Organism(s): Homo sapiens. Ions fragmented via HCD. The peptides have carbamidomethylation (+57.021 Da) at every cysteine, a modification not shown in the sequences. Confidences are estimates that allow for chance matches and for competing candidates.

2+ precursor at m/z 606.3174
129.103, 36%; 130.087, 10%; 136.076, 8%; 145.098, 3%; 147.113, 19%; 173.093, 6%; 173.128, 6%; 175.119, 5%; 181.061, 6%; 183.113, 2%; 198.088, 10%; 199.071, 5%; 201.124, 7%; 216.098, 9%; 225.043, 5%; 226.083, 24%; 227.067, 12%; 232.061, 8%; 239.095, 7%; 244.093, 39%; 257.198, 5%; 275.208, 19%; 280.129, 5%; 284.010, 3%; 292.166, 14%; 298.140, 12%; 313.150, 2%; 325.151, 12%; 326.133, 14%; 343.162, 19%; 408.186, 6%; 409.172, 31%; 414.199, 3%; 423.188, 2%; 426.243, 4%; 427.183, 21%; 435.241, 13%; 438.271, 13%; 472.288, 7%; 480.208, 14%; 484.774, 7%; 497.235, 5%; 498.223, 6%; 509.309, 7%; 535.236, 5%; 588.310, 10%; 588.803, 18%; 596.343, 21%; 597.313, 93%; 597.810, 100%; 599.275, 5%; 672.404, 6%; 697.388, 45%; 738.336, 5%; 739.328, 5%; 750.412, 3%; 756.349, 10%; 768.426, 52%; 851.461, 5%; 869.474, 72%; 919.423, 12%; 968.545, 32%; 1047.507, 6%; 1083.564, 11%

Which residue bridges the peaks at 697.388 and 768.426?
The spacing of 71.038 matches alanine (A), whose residue mass is 71.037.

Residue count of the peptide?
Residue count: 11.

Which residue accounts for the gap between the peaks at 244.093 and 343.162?
The observed gap, 99.069, agrees with the residue mass of valine (V), 99.068.

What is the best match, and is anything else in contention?
QDVTATSAYKK (99%)

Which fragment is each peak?
129.10 is y1-18, 130.09 is y1-17, 136.08 is immonium Y, 145.10 is internal-TA-28, 147.11 is y1, 173.09 is internal-TA, 173.13 is internal-VT-28, 183.11 is internal-VT-18, 201.12 is internal-VT, 216.10 is a2, 226.08 is b2-18, 227.07 is b2-17, 244.09 is b2, 257.20 is y2-18, 275.21 is y2, 292.17 is internal-YK, 325.15 is b3-18, 326.13 is b3-17, 343.16 is b3, 423.19 is internal-TSAY, 427.18 is b4-17, 435.24 is y8^2+, 438.27 is y3, 484.77 is y9^2+, 497.24 is b5-18, 498.22 is b5-17, 509.31 is y4, 596.34 is y5, 597.31 is precursor-18^2+, 597.81 is precursor-17^2+, 697.39 is y6, 750.41 is y7-18, 756.35 is b8-18, 768.43 is y7, 851.46 is y8-18, 869.47 is y8, 919.42 is b9-18, 968.55 is y9, 1047.51 is b10-18, 1083.56 is y10